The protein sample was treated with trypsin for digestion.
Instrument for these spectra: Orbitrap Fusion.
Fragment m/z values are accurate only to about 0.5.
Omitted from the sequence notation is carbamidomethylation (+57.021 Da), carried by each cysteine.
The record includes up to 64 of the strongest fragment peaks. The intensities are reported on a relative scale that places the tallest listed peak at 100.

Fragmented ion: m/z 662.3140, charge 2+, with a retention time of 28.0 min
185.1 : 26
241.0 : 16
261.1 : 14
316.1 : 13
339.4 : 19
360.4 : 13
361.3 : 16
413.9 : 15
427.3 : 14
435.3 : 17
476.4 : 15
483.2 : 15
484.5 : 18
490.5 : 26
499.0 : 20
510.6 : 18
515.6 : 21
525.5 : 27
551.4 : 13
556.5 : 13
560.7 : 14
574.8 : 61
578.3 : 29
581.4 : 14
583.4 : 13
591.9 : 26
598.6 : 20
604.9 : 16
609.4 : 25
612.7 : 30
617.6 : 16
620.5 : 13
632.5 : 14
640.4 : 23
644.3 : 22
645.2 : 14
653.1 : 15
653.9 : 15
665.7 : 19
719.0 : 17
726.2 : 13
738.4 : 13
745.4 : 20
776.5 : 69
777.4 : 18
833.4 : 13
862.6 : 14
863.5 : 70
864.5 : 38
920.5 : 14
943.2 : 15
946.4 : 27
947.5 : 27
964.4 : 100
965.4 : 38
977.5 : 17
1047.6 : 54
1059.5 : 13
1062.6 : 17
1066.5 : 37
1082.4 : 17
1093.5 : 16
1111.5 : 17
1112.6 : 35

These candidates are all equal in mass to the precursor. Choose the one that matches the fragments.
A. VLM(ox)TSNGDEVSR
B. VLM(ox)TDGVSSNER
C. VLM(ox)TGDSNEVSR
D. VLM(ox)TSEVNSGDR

A, peptide VLM(ox)TSNGDEVSR. Matched b and y ions by option: 12 for A, 7 for B, 9 for C and 8 for D.

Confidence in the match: 99%
Identified fragments: y9 964.4, y8 863.5, y7 776.5, y9+i 965.4, y8+i 864.5, b9-NH3 or y9-H2O 946.4, a2 185.1, y4 490.5, y7+i 777.4, y10 1111.5, b10 1062.6, y3 361.3, y10-H2O 1093.5, b3 360.4, y10²⁺ 556.5